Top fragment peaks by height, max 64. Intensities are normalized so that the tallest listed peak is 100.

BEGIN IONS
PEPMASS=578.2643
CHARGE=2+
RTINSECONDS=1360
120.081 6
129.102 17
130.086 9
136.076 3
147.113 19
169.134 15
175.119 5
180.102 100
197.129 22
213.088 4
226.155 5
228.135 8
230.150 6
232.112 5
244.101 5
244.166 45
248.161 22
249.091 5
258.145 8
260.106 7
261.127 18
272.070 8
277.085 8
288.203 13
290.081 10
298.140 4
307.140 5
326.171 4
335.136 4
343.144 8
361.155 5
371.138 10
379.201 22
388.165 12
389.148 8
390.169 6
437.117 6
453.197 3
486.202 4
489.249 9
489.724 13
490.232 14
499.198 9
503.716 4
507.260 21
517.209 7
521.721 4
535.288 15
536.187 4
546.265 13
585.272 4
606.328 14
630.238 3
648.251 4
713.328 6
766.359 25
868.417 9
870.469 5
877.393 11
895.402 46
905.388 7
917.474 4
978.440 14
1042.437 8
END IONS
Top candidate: LM(+15.99)EC(+57.02)VQMTK
Confidence: 99%
Modified residues: oxidation on M2 and carbamidomethylation on C4
Formula: C46H82N12O16S3
Error: +0.6 ppm
Matched intensity: 55%
Protein match: ATP-dependent 6-phosphofructokinase, liver type (PFKL, P17858)
Position in protein: 348-356
Protein's organism: Homo sapiens
What each peak is: 129.102 y1-18, 130.086 y1-17, 147.113 y1, 197.129 b2-64, 230.150 y2-18, 248.161 y2, 261.127 b2, 326.171 b3-64, 343.144 internal QMT-18, 361.155 internal QMT, 371.138 internal EC(+57.02)V-18, 379.201 y3, 388.165 internal C(+57.02)VQ, 389.148 internal EC(+57.02)V, 390.169 b3, 437.117 internal M(+15.99)EC(+57.02), 486.202 b4-64, 489.249 y4-18, 489.724 y8-64^2, 490.232 y4-17, 507.260 y4, 517.209 internal EC(+57.02)VQ, 521.721 y8^2, 536.187 internal M(+15.99)EC(+57.02)V, 546.265 parent-64^2, 585.272 b5-64, 606.328 y5, 713.328 b6-64, 766.359 y6, 877.393 y7-18, 895.402 y7, 978.440 y8-64, 1042.437 y8

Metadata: The sample was prepared from Homo sapiens. Experimental condition: clinical group: histologically normal; time: adult; material: CD4+ T cells; extract: basic reversed-phase peptide fractionation; method: basic reversed-phase fractionation, LTQ Orbitrap Elite; fraction: 10. Fragmentation used: HCD.